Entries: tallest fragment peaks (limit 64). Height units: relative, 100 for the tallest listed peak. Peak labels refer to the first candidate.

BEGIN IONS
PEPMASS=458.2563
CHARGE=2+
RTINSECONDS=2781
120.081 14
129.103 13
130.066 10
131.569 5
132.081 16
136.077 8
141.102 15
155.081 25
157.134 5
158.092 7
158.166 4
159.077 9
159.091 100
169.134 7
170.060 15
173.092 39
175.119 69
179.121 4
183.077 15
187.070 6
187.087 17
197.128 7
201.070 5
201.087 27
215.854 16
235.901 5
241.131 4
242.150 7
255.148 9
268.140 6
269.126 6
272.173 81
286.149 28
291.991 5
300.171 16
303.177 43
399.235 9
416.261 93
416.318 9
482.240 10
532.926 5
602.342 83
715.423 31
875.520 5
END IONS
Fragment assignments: {"imm W": 159.091, "y3": 416.261, "y4": 602.342, "int(LW-CO)": 272.173, "y1": 175.119, "y2": 303.177, "a2": 173.092, "y5": 715.423, "y2-NH3": 286.149, "b2": 201.087, "int(LW)": 300.171, "b2-H2O": 183.077, "b4-H2O": 482.240, "y3-NH3": 399.235, "int(IQ)": 242.150, "y1-NH3": 158.092}
Candidates, best first:
  EALWIQR (very strong)
Modifications: none
Calculated mass: 914.4974 Da
Mass error: +0.7 ppm
Matched intensity: 72%
Cleavages seen: 5 of 6
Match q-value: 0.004
Neutral mass: 914.498 Da
Termini: one end was not made by the enzyme

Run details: The sample: material: conidial surface peptides (trypsin shaving); medium: potato dextrose agar. The sample was digested using trypsin. The experiment used Q Exactive HF as its mass spectrometer.